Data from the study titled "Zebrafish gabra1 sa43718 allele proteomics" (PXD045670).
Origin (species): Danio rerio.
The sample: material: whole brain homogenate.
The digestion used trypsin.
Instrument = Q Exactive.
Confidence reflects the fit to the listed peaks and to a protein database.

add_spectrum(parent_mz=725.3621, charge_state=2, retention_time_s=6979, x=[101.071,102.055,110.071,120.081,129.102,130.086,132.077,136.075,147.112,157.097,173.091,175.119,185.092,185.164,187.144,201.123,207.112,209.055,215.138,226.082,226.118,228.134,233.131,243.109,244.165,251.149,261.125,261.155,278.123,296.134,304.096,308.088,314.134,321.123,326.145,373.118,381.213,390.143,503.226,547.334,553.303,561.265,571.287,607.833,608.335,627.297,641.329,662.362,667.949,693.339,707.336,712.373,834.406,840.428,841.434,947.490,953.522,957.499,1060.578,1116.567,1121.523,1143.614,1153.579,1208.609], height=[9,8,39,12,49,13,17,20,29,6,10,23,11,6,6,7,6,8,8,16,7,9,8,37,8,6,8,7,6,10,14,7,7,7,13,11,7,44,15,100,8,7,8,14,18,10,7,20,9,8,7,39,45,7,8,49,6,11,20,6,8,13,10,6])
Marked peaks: 175.119 y1; 547.334 y4; 662.362 y5; 834.406 y7; 947.490 y8; 1060.578 y9; 243.109 b2; 390.143 b3; 503.226 b4; 1143.614 y10-CH4SO; 226.082 b2-NH3; 326.145 b3-CH4SO; 373.118 b3-NH3; 233.131 int. M(ox)I-CO; 261.125 int. M(ox)I; 101.071 imm Q; 120.081 imm F
Assignment: NQM(ox)IIGDDPKFR
Confidence: 80%
Close rivals: NQM(ox)LLGDDPKFR - 20%
Leucine and isoleucine cannot be told apart here.